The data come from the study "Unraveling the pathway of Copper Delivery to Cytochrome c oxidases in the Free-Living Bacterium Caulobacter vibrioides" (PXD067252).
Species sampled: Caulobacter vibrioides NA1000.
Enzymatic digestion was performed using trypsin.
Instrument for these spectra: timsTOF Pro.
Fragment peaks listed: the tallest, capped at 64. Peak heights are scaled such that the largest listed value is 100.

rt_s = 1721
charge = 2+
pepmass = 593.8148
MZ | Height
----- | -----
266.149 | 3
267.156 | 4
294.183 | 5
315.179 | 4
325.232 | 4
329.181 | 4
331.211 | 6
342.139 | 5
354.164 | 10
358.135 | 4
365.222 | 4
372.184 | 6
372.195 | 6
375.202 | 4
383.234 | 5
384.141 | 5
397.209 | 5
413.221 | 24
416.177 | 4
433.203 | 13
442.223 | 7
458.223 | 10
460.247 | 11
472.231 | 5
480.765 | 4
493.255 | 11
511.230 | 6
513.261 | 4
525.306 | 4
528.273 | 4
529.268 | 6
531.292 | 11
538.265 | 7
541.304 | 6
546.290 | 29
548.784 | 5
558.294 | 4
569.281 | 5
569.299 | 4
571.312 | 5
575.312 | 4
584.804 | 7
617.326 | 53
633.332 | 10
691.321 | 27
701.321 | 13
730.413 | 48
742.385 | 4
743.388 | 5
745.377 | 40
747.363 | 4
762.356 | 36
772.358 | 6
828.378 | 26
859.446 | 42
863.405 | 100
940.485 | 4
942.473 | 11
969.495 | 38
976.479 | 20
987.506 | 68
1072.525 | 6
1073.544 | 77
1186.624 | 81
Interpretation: LPITAC[Carbamidomethyl]AEGVR
Confidence in the match: secure
Formula: C50H87N15O16S
Calculated monoisotopic mass: 1185.6176 Da
Mass error: -2.1 ppm
Bonds covered: 8 of 10
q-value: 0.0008
Protein's organism: Caulobacter vibrioides
Precursor neutral mass: 1185.615 Da
Stretches of unproven order: G9-R11
Peaks accounted for: 266.149 is y5++, 331.211 is y3, 460.247 is y4, 528.273 is y10-H2O++, 531.292 is y5, 584.804 is precursor-H2O++, 691.321 is y6, 762.356 is y7, 863.405 is y8, 976.479 is y9, 1073.544 is y10, 1186.624 is precursor